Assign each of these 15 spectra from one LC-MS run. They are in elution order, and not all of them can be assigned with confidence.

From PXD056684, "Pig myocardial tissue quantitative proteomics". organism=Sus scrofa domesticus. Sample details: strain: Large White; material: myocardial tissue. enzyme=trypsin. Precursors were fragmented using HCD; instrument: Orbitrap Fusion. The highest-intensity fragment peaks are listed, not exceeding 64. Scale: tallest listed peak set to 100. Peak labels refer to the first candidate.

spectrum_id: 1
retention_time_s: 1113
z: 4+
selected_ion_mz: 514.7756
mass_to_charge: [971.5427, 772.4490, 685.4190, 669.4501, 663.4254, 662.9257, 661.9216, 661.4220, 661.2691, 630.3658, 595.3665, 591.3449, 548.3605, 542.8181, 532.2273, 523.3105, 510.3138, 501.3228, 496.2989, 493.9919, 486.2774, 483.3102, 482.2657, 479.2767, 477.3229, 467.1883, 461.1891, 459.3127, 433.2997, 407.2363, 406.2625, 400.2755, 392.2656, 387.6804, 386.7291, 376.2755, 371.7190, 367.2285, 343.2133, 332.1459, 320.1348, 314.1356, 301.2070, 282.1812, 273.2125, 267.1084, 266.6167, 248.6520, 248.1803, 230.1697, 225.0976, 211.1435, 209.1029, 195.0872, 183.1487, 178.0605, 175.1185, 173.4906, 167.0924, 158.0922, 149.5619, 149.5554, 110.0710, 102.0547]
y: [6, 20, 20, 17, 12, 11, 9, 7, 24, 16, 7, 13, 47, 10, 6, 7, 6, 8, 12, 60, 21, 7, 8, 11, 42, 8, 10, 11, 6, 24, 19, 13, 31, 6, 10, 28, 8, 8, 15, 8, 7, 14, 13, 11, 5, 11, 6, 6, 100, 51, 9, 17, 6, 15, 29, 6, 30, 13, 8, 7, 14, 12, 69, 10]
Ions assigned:
  376.2755 y1
  477.3229 y2
  548.3605 y3
  685.4190 y4
  343.2133 y4²⁺
  772.4490 y5
  386.7291 y5²⁺
  971.5427 y7
  486.2774 y7²⁺
  542.8181 y8²⁺
  591.3449 y9²⁺
  195.0872 b2
  332.1459 b3
  461.1891 b4
  532.2273 b5
  266.6167 b5²⁺
  661.2691 b6
  387.6804 b7²⁺
  459.3127 y2-H2O
  314.1356 b3-H2O
  167.0924 a2
  282.1812 internal-PLA
  467.1883 internal-HEAE
  102.0547 Imm-E
  110.0710 Imm-H
  230.1697 tag ion
Peptide: GHHEAELTPLAQSHATK[TMT6plex]
Estimated probability: 99%
Alternative assignments: none

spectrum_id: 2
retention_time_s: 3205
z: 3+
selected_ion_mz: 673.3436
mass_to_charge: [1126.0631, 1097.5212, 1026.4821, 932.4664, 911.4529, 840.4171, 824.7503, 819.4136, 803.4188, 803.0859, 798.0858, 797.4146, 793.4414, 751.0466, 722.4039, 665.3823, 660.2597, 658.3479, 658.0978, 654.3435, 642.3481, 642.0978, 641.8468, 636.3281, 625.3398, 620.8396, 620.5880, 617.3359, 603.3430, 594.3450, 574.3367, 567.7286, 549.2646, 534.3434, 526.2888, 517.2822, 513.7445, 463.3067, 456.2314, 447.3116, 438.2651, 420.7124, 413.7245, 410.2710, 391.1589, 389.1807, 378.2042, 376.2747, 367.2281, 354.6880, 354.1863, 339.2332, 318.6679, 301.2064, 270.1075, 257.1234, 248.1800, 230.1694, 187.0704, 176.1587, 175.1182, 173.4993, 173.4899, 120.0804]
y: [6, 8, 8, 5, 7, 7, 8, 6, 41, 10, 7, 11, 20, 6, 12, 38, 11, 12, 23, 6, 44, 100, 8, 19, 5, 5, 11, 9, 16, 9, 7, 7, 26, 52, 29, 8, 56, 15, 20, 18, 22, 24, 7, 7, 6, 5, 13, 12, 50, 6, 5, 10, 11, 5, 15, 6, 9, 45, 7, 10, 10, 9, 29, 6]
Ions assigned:
  447.3116 y2
  534.3434 y3
  665.3823 y4
  793.4414 y6
  367.2281 b1
  636.3281 b4
  318.6679 b4²⁺
  840.4171 b6
  420.7124 b6²⁺
  911.4529 b7
  456.2314 b7²⁺
  1026.4821 b8
  513.7445 b8²⁺
  1097.5212 b9
  549.2646 b9²⁺
  339.2332 a1
  257.1234 internal-AQG
  270.1075 internal-PGD
  391.1589 internal-DFGA
  120.0804 Imm-F
  230.1694 tag ion
Peptide: [TMT6plex]-HPGDFGADAQGAMSK[TMT6plex]A
Estimated probability: 99%
Alternative assignments: none

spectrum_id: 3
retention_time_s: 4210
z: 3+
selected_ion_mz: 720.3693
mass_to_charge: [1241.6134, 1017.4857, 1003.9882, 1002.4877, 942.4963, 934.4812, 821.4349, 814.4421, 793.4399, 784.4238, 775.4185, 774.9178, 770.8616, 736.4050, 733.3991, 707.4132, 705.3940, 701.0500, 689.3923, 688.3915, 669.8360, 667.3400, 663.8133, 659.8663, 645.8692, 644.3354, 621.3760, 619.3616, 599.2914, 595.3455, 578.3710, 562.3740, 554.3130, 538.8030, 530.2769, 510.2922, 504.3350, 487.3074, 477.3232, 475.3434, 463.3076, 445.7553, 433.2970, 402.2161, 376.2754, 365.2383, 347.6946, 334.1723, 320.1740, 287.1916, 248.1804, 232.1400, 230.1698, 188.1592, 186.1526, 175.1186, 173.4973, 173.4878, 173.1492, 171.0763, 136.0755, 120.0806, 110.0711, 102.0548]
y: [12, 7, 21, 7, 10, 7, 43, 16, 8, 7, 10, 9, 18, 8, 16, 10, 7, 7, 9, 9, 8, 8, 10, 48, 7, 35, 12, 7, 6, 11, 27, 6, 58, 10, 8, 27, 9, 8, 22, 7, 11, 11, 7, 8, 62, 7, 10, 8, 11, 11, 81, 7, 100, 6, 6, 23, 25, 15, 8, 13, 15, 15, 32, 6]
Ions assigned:
  175.1186 y1
  232.1400 y2
  644.3354 y6
  814.4421 y8
  942.4963 y9
  1241.6134 y12
  669.8360 y13²⁺
  287.1916 b1
  554.3130 b4
  821.4349 b7
  793.4399 a7
  102.0548 Imm-E
  230.1698 tag ion
Peptide: [TMT6plex]-GPP[Oxidation]GPP[Oxidation]GPP[Oxidation]GEQGLP[Oxidation]GLEGR
Estimated probability: 35%
Alternative assignments: other, 65%

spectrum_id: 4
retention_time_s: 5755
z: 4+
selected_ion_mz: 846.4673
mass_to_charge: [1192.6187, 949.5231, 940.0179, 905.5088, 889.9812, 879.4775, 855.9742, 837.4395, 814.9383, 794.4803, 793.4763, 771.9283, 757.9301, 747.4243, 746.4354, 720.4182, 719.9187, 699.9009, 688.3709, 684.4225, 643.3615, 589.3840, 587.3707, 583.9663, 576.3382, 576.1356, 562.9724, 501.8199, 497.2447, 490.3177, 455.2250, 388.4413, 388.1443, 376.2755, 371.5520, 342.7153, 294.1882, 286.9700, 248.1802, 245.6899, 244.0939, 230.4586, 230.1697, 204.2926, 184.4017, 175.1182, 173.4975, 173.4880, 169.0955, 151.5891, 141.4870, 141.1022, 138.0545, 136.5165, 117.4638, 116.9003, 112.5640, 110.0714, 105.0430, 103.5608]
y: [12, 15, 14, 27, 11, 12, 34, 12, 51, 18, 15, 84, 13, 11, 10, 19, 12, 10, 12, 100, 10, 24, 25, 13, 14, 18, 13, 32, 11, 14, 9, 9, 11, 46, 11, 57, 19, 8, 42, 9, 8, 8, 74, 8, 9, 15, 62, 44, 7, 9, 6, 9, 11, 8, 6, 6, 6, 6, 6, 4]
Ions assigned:
  376.2755 y1
  490.3177 y2
  587.3707 y3
  294.1882 y3²⁺
  684.4225 y4
  342.7153 y4²⁺
  501.8199 b6²⁺
  771.9283 b11²⁺
  855.9742 b13²⁺
  905.5088 b14²⁺
  940.0179 b15-H2O²⁺
  388.1443 internal-TGND
  230.1697 tag ion
Peptide: [TMT6plex]-SSGIAK[TMT6plex]PEEGQPAVSVTGNDITTPPNK[TMT6plex] via the M+1 peak
Estimated probability: 85%
Alternative assignments: other, 15%

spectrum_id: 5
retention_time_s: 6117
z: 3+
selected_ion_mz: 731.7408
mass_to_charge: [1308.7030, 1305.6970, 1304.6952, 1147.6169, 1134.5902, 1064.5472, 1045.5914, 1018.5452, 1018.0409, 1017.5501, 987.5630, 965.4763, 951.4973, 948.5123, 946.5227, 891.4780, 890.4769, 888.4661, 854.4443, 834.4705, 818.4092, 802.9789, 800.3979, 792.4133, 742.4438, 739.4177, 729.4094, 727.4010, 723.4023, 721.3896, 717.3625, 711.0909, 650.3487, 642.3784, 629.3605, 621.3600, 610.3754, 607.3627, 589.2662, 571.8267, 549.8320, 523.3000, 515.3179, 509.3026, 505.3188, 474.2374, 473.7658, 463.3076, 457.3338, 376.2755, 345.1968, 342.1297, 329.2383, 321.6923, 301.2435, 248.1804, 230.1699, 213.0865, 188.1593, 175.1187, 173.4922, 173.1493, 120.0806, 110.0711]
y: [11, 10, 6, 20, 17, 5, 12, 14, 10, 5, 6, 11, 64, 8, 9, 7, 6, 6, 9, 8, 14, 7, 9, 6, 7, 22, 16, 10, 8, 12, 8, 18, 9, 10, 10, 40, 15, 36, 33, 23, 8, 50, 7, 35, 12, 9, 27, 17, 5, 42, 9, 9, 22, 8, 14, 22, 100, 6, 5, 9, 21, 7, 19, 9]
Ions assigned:
  376.2755 y1
  463.3076 y2
  610.3754 y3
  739.4177 y4
  854.4443 y5
  951.4973 y6
  1147.6169 y8
  345.1968 b1
  474.2374 b2
  589.2662 b3
  946.5227 b4
  473.7658 b4²⁺
  1045.5914 b5
  523.3000 b5²⁺
  571.8267 b6²⁺
  621.3600 b7²⁺
  727.4010 b9²⁺
  213.0865 internal-PD
  342.1297 internal-PDE
  457.3338 internal-K[TMT6plex]V
  120.0806 Imm-F
  230.1699 tag ion
Peptide: [TMT6plex]-DEDK[TMT6plex]VPVPDEFSK[TMT6plex] via the M+1 peak
Estimated probability: 99%
Alternative assignments: none

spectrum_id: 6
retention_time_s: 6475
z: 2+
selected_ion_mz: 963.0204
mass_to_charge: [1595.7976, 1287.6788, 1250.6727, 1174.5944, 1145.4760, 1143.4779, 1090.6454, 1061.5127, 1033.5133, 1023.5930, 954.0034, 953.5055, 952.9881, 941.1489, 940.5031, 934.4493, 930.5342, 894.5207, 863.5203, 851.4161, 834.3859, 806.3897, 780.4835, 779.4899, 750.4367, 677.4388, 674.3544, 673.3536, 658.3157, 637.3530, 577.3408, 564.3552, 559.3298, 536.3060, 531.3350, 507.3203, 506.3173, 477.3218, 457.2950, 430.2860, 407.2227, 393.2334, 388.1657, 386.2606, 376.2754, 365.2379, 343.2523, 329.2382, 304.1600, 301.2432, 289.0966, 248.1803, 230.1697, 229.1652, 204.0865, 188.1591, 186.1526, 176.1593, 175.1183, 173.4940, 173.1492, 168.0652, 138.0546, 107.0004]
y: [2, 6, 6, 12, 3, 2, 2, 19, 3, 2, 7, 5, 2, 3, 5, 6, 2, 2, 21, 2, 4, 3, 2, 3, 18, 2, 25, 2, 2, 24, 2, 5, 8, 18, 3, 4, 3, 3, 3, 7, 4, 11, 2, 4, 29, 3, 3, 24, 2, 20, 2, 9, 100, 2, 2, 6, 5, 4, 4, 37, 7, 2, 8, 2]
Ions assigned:
  376.2754 y1
  536.3060 y2
  637.3530 y3
  750.4367 y4
  863.5203 y5
  1090.6454 y7
  1250.6727 y8
  1595.7976 y11
  329.2382 b1
  430.2860 b2
  559.3298 b3
  674.3544 b4
  834.3859 b5
  1061.5127 b7
  1174.5944 b8
  1287.6788 b9
  301.2432 a1
  531.3350 a3
  806.3897 a5
  1033.5133 a7
  953.5055 precursor-H2O²⁺
  954.0034 precursor-NH3²⁺
  289.0966 internal-C[Carbamidomethyl]Q
  388.1657 internal-C[Carbamidomethyl]QV
  230.1697 tag ion
Peptide: [TMT6plex]-VTEDC[Carbamidomethyl]QVLLTC[Carbamidomethyl]K[TMT6plex] via the M+1 peak
Estimated probability: 99%
Alternative assignments: none

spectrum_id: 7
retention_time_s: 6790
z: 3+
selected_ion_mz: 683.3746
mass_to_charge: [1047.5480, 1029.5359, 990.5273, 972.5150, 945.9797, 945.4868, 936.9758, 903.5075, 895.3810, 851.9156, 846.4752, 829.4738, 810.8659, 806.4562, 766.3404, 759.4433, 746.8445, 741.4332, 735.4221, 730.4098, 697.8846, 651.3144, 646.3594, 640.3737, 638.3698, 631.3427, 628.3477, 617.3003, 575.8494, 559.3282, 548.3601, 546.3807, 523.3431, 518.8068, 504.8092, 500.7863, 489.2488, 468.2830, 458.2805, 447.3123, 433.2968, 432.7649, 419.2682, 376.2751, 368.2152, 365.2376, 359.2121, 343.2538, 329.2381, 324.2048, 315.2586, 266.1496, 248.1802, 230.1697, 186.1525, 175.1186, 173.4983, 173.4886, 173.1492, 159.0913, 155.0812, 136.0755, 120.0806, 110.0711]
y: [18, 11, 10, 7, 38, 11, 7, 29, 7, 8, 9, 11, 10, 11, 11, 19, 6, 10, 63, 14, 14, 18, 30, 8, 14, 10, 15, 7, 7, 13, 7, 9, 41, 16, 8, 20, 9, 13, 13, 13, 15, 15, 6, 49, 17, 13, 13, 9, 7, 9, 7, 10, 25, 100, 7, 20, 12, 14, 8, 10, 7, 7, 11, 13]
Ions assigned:
  376.2751 y1
  523.3431 y2
  638.3698 y3
  735.4221 y4
  368.2152 y4²⁺
  806.4562 y5
  500.7863 y7²⁺
  359.2121 b1
  458.2805 b2
  559.3282 b3
  646.3594 b4
  759.4433 b5
  846.4752 b6
  990.5273 b8
  1047.5480 b9
  628.3477 b4-H2O
  741.4332 b5-H2O
  972.5150 b8-H2O
  1029.5359 b9-H2O
  155.0812 internal-GP
  266.1496 internal-PPA
  120.0806 Imm-F
  230.1697 tag ion
Peptide: [TMT6plex]-EVTSISGSGPPAPDFK[TMT6plex] via the M+1 peak
Estimated probability: 99%
Alternative assignments: none

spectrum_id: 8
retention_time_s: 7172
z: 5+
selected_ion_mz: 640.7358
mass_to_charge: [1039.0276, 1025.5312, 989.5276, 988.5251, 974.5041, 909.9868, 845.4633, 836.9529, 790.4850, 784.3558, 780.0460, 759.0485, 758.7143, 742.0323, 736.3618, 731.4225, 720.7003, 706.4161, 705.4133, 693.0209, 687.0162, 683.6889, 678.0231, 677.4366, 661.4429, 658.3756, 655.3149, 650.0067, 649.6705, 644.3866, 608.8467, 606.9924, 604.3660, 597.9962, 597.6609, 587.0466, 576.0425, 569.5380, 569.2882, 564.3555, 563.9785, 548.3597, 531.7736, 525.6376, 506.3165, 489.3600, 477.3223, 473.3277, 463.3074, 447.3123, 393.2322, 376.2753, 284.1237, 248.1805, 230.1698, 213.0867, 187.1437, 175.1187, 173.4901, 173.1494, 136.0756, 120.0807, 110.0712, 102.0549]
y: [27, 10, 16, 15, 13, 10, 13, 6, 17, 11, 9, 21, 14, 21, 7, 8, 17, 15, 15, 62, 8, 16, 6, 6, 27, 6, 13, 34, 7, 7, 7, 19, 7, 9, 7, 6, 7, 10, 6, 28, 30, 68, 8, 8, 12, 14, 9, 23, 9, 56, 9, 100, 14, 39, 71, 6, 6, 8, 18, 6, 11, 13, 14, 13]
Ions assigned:
  376.2753 y1
  447.3123 y2
  548.3597 y3
  661.4429 y4
  790.4850 y5
  525.6376 b9³⁺
  845.4633 b10²⁺
  563.9785 b10³⁺
  909.9868 b11²⁺
  606.9924 b11³⁺
  974.5041 b12²⁺
  650.0067 b12³⁺
  1039.0276 b13²⁺
  693.0209 b13³⁺
  742.0323 b14³⁺
  780.0460 b15³⁺
  658.3756 b7-NH3²⁺
  836.9529 b10-NH3²⁺
  102.0549 Imm-E
  230.1698 tag ion
Peptide: [TMT6plex]-VK[TMT6plex]EMTERLEDEEEM[Oxidation]NAELTAK[TMT6plex] via the M+1 peak
Estimated probability: 98%
Alternative assignments: none

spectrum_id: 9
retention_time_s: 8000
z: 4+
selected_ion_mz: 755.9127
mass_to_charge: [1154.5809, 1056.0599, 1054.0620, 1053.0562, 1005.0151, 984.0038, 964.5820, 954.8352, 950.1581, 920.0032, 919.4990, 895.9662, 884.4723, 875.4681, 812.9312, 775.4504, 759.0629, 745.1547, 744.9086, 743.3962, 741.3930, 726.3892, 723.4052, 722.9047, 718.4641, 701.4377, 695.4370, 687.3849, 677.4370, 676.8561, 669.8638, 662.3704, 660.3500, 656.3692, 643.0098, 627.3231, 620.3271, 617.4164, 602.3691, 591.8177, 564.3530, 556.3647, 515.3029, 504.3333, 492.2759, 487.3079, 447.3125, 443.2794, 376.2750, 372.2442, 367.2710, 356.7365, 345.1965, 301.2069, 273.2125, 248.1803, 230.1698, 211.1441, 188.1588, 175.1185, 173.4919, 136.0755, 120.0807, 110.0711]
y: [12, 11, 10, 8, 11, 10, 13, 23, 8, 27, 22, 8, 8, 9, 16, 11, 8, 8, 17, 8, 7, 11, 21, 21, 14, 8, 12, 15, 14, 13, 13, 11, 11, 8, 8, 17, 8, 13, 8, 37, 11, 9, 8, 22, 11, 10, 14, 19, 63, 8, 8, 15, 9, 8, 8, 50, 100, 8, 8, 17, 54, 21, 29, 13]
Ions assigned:
  376.2750 y1
  504.3333 y2
  617.4164 y3
  718.4641 y4
  919.4990 y14²⁺
  1154.5809 y18²⁺
  301.2069 b1
  372.2442 b2
  443.2794 b3
  556.3647 b4
  356.7365 b5²⁺
  591.8177 b9²⁺
  620.3271 b10²⁺
  669.8638 b11²⁺
  743.3962 b12²⁺
  487.3079 y2-NH3
  701.4377 y4-NH3
  695.4370 b5-NH3
  812.9312 b13-NH3²⁺
  1005.0151 b17-NH3²⁺
  273.2125 a1
  120.0807 Imm-F
  230.1698 tag ion
  920.0032 y14²⁺ 13C
Peptide: [TMT6plex]-AAALRPEEDGVFRPSEAFETLQK[TMT6plex] via the M+1 peak
Estimated probability: 99%
Alternative assignments: none

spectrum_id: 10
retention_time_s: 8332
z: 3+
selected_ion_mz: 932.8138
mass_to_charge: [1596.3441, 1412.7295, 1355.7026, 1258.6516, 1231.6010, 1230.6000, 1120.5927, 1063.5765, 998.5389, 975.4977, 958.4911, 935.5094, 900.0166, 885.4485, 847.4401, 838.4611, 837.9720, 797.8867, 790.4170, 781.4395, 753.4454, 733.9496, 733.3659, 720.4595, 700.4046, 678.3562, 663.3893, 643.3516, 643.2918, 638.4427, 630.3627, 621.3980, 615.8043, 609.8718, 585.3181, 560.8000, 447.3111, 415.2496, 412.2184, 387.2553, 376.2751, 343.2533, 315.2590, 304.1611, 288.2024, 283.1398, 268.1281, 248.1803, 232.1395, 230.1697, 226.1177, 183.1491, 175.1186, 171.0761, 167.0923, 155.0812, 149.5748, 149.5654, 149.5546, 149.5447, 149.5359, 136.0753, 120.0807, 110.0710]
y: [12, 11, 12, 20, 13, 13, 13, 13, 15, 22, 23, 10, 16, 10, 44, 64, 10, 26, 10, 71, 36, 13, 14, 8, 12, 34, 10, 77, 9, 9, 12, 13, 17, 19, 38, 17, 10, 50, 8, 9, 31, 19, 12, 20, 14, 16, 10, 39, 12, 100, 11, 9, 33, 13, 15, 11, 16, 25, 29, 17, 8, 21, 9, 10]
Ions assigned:
  175.1186 y1
  232.1395 y2
  643.3516 y6
  790.4170 y7
  847.4401 y8
  975.4977 y9
  1258.6516 y12
  1355.7026 y13
  678.3562 y13²⁺
  1412.7295 y14
  415.2496 b2
  585.3181 b4
  781.4395 b6
  838.4611 b7
  935.5094 b8
  1063.5765 b9
  1120.5927 b10
  387.2553 a2
  753.4454 a6
  155.0812 internal-GP
  171.0761 internal-P[Oxidation]G
  226.1177 internal-PQ
  268.1281 internal-P[Oxidation]GP
  283.1398 internal-GPQ
  412.2184 internal-P[Oxidation]GLQ
  120.0807 Imm-F
  136.0753 Imm-Y
  230.1697 tag ion
Peptide: [TMT6plex]-GQP[Oxidation]GPVGPQGYTGPP[Oxidation]GLQGFP[Oxidation]GLQGR
Estimated probability: 75%
Alternative assignments: other, 25%

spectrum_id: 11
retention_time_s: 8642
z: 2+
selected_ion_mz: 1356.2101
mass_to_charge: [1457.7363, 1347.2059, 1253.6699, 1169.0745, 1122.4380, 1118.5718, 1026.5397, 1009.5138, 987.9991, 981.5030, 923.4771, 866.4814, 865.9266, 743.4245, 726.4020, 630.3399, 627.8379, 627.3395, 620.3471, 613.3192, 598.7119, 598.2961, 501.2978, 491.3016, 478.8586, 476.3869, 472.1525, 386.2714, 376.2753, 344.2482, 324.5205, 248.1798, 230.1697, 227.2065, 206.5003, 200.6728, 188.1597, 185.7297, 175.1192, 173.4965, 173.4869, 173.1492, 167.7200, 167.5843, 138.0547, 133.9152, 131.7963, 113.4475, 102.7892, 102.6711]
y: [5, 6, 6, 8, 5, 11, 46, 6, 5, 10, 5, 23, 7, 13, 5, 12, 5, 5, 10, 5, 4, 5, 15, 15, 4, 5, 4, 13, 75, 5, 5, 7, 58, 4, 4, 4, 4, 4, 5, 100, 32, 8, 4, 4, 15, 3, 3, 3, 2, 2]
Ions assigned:
  376.2753 y1
  491.3016 y2
  620.3471 y3
  866.4814 y5
  981.5030 y6
  1118.5718 y7
  1457.7363 y10
  386.2714 b1
  501.2978 b2
  630.3399 b3
  743.4245 b4
  1026.5397 b7
  1253.6699 b9
  627.3395 b9²⁺
  613.3192 b3-NH3
  726.4020 b4-NH3
  1009.5138 b7-NH3
  987.9991 b15-NH3²⁺
  230.1697 tag ion
  627.8379 b9²⁺ 13C
Peptide: [TMT6plex]-RDELPADLNPLEHDFVEDK[TMT6plex] via the M+1 peak
Estimated probability: 99%
Alternative assignments: none

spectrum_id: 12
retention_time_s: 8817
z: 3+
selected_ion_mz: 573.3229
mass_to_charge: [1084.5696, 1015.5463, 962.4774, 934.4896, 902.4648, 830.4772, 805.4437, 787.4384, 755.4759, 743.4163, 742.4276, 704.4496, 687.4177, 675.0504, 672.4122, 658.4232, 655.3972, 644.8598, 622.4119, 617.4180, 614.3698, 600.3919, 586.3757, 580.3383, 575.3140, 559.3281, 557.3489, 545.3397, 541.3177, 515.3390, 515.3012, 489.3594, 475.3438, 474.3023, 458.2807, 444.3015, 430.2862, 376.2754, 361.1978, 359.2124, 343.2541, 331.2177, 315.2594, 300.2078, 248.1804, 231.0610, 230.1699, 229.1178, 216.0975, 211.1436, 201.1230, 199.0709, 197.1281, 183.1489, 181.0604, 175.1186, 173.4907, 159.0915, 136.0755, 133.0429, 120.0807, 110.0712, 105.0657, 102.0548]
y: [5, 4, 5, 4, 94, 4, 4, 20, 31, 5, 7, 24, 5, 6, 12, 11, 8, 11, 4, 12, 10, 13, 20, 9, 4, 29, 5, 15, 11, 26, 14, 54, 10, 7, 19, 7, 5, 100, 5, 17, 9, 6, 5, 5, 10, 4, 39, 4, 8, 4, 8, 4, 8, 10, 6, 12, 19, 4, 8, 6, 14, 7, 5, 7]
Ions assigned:
  175.1186 y1
  474.3023 y4
  545.3397 y5
  658.4232 y6
  755.4759 y7
  343.2541 b1
  444.3015 b2
  515.3390 b3
  586.3757 b4
  962.4774 b7
  655.3972 b5-H2O
  315.2594 a1
  934.4896 a7
  102.0548 Imm-E
  133.0429 Imm-C(cam)
  230.1699 tag ion
Peptide: [TMT6plex]-LTAASC[Carbamidomethyl]EPLASVLR via the M+1 peak
Estimated probability: 99%
Alternative assignments: none

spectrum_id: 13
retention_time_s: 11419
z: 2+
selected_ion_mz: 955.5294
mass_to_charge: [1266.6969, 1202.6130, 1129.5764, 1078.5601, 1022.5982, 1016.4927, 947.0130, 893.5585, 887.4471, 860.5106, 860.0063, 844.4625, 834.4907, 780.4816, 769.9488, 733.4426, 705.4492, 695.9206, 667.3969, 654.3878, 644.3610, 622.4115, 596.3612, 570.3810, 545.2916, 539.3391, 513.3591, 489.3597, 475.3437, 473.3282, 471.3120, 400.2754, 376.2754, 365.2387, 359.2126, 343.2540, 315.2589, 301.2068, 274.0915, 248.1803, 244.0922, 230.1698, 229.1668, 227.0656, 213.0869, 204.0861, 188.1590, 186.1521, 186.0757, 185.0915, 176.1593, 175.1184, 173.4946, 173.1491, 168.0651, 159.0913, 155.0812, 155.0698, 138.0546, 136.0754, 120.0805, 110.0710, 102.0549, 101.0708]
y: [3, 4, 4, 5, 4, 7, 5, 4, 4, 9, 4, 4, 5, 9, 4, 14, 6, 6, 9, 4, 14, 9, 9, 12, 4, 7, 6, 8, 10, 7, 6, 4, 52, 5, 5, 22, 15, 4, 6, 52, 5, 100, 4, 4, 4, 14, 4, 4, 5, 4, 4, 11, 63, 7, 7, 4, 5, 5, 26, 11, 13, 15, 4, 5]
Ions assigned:
  376.2754 y1
  539.3391 y2
  596.3612 y3
  667.3969 y4
  780.4816 y5
  893.5585 y6
  343.2540 b1
  644.3610 b3
  887.4471 b5
  1016.4927 b6
  1129.5764 b7
  315.2589 a1
  102.0549 Imm-E
  136.0754 Imm-Y
  159.0913 Imm-W
  230.1698 tag ion
Peptide: [TMT6plex]-IWDNEELLAGYK[TMT6plex] via the M+1 peak
Estimated probability: 99%
Alternative assignments: none

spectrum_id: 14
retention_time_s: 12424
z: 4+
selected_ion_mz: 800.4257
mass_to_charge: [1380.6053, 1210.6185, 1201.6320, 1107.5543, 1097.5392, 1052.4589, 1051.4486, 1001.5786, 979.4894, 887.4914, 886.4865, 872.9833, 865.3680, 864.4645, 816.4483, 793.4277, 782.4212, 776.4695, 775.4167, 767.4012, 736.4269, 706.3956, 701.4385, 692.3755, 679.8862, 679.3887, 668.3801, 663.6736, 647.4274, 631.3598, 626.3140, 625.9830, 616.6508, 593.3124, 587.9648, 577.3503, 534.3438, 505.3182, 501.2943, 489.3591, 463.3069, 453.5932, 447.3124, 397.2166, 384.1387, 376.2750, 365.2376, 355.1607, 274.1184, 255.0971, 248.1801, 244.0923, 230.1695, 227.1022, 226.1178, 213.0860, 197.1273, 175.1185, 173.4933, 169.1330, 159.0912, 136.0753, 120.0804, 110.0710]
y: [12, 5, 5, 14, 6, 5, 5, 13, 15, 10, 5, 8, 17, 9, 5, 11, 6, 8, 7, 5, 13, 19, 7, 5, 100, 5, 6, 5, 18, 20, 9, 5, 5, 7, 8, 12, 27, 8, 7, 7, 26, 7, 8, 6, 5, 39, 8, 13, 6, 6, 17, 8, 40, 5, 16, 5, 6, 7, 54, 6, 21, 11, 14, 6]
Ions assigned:
  376.2750 y1
  463.3069 y2
  577.3503 y4
  692.3755 y5
  631.3598 y8²⁺
  679.8862 y9²⁺
  453.5932 y9³⁺
  736.4269 y10²⁺
  872.9833 y12²⁺
  593.3124 b3
  706.3956 b4
  793.4277 b5
  864.4645 b6
  979.4894 b7
  1107.5543 b8
  775.4167 b5-H2O
  244.0923 internal-DQ
  274.1184 internal-SW
  782.4212 internal-PPK[TMT6plex]DD
  120.0804 Imm-F
  159.0912 Imm-W
  230.1695 tag ion
Peptide: [TMT6plex]-FESISADQMTLSWLPPK[TMT6plex]DDGGSK[TMT6plex] via the M+2 peak
Estimated probability: 99%
Alternative assignments: none

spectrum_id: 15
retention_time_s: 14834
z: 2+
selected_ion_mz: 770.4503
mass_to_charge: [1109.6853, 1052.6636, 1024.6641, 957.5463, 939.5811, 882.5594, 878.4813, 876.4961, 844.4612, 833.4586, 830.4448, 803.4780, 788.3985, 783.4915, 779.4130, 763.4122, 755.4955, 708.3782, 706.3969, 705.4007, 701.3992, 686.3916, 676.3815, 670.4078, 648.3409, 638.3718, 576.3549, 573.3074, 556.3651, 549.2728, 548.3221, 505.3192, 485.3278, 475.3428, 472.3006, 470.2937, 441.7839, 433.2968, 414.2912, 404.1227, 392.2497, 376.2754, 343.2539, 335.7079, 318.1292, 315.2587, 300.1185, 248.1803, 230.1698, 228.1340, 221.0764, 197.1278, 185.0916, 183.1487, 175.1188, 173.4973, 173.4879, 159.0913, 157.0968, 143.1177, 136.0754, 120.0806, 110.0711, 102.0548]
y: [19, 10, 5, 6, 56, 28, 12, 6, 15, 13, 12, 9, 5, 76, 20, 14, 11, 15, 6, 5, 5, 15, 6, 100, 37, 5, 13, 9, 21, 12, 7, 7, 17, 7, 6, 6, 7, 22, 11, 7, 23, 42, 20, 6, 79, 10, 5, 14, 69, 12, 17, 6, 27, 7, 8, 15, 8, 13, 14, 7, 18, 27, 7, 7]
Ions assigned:
  221.0764 y2
  318.1292 y3
  343.2539 b1
  414.2912 b2
  485.3278 b3
  556.3651 b4
  670.4078 b5
  783.4915 b6
  882.5594 b7
  939.5811 b8
  1052.6636 b9
  1109.6853 b10
  300.1185 y3-H2O
  315.2587 a1
  755.4955 a6
  1024.6641 a9
  157.0968 internal-VG
  185.0916 internal-PS
  228.1340 internal-NL
  230.1698 tag ion
Peptide: [TMT6plex]-IAAANLVGIGLPSD
Estimated probability: 99%
Alternative assignments: none